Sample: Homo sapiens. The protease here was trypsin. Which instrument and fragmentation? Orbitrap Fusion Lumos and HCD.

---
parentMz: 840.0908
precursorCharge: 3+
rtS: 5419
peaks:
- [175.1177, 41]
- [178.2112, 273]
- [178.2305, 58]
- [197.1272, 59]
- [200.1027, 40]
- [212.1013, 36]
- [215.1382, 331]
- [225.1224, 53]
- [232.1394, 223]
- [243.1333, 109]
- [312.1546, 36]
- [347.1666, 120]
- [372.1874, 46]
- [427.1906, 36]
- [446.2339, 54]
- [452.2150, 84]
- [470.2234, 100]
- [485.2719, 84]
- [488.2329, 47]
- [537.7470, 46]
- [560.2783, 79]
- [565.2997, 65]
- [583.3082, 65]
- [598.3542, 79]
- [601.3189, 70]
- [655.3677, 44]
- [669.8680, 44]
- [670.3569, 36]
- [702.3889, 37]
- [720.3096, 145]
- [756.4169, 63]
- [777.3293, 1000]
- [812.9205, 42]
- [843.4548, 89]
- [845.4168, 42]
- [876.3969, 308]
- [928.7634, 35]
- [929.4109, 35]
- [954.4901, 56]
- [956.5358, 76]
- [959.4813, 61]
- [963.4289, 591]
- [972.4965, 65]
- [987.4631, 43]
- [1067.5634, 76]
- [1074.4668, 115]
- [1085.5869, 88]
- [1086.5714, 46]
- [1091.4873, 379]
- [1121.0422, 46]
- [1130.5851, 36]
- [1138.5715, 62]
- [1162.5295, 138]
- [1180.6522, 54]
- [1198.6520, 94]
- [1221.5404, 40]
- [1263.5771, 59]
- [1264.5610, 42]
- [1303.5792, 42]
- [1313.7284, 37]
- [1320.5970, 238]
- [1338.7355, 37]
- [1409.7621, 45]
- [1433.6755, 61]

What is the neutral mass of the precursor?
Result 2517.251 Da; calc: (m/z − 1.00728) × 3.

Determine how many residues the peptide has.
It has 23 residues.

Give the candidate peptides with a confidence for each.
ELSGTIK(gg)EILGTAQSVGC(cam)NVDGR - high, 99%

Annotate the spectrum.
175.1177 y1 | 200.1027 internal AQ | 215.1382 a2 | 225.1224 b2-18 | 232.1394 y2 | 243.1333 b2 | 312.1546 b3-18 | 347.1666 y3 | 372.1874 internal K(gg)E | 446.2339 y4 | 470.2234 b5-18 | 485.2719 internal IK(gg)E | 488.2329 b5 | 560.2783 y5 | 583.3082 b6-18 | 598.3542 internal IK(gg)EI | 601.3189 b6 | 669.8680 b12-18^2+ | 670.3569 b12-17^2+ | 720.3096 y6 | 777.3293 y7 | 812.9205 b15-18^2+ | 843.4548 b7 | 876.3969 y8 | 954.4901 b8-18 | 959.4813 y17^2+ | 963.4289 y9 | 972.4965 b8 | 1067.5634 b9-18 | 1074.4668 y10-17 | 1085.5869 b9 | 1091.4873 y10 | 1138.5715 y21^2+ | 1162.5295 y11 | 1180.6522 b10-18 | 1198.6520 b10 | 1263.5771 y12 | 1303.5792 y13-17 | 1320.5970 y13 | 1338.7355 b12-18 | 1409.7621 b13-18 | 1433.6755 y14

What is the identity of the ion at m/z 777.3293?
The ion y7 gives the peak at m/z 777.3293; it corresponds to the last 7 residues (GCNVDGR), charge 1+.